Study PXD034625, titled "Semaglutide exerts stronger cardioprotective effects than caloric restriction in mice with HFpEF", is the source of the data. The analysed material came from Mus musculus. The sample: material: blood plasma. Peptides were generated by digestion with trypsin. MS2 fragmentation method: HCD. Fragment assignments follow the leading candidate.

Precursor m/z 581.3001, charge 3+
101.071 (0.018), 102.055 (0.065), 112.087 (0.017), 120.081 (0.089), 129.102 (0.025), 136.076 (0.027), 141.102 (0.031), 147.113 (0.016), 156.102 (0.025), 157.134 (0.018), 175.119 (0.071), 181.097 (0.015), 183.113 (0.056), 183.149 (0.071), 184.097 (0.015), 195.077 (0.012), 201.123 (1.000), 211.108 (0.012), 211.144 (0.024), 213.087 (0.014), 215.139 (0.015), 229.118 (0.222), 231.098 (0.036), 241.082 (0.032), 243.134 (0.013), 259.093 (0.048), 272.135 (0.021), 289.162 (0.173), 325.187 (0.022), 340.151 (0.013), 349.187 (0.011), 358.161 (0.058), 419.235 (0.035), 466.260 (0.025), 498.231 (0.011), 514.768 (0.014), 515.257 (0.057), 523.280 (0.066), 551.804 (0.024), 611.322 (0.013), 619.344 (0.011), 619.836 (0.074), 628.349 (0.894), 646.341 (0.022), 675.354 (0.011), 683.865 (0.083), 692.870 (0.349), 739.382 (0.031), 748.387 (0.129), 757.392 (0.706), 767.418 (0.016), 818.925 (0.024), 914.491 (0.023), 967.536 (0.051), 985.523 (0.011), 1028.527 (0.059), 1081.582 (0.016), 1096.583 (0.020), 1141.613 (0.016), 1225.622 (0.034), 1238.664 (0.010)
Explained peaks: y1 +R (175.119), y2 +N (289.162), y4 +PE (515.257), y7++ +FRL (466.260), y8++ +N (523.280), y11++ +EPI (692.870), y12++ +E (757.392), b2 +DL (229.118), b3 +E (358.161), y2-NH3 (272.135), y4-NH3 (498.231), y6-NH3 (767.418), y7-NH3 (914.491), y8-NH3 (1028.527), y8-NH3++ (514.768), y9-NH3 (1141.613), y10-NH3 (1238.664), y10-H2O++ (619.344), y10-NH3++ (619.836), y11-H2O++ (683.865), y12-H2O++ (748.387), b2-H2O (211.108), b3-H2O (340.151), a2 (201.123), internal PI-CO (183.149), internal PI (211.144), internal LE-CO (215.139), internal EE-CO (231.098), internal EE-H2O (241.082), internal LE (243.134), internal EE (259.093), internal PIN (325.187), imm(E) (102.055), imm(R-NH3) (112.087), imm(F) (120.081)
Proposed peptides:
1) DLEEPINFRLPENR (90%)
2) DLEEPINFLRPENR (10%)
These differ by one swap of neighbours.
Molecular formula: C76H120N22O25
Monoisotopic mass: 1740.8795 Da
Precursor mass error: -0.6 ppm
Explained intensity: 71%
Backbone bonds with an ion: 7 of 13
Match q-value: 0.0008
Protein match: Interleukin-1 receptor accessory protein (Il1rap, Q61730)
Residues: 78-91
Species: Mus musculus
Measured neutral mass: 1740.878 Da
Order taken from the database: D1-L2, E4-I6, F8-L10, P11-E12